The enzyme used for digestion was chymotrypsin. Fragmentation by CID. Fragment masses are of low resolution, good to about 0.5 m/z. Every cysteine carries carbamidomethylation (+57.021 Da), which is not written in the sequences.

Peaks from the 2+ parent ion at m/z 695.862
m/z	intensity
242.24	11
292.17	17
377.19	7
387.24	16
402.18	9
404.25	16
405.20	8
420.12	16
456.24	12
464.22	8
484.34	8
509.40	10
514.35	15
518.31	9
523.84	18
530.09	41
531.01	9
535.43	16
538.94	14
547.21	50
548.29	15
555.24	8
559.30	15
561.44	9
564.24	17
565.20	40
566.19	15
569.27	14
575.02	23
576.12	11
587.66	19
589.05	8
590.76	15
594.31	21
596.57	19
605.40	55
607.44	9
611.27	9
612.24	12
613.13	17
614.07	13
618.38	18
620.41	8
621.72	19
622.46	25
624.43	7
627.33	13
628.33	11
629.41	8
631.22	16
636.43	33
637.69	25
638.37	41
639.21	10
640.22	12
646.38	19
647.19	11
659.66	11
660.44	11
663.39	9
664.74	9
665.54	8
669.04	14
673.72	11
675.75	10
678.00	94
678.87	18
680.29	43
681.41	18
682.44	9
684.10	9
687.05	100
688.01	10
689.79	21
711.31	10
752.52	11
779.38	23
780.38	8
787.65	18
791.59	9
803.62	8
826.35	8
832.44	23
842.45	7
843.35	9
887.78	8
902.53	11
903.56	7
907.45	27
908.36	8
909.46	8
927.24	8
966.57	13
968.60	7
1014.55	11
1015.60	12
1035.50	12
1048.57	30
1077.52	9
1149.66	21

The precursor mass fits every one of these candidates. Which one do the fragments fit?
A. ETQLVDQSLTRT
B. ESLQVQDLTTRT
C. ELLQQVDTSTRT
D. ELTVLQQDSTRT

Answer: C

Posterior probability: 0.99
Annotation:
m/z 377.19: y3
m/z 456.24: a4
m/z 464.22: y4
m/z 484.34: b4
m/z 565.20: y5
m/z 566.19: y5 13C
m/z 575.02: y10 2+
m/z 594.31: b5-H2O
m/z 612.24: b5
m/z 636.43: b11 2+
m/z 680.29: y6
m/z 681.41: y6 13C
m/z 687.05: precursor-H2O 2+
m/z 711.31: b6
m/z 779.38: y7
m/z 780.38: y7 13C
m/z 826.35: b7
m/z 907.45: y8
m/z 908.36: y8 13C
m/z 927.24: b8
m/z 1014.55: b9
m/z 1035.50: y9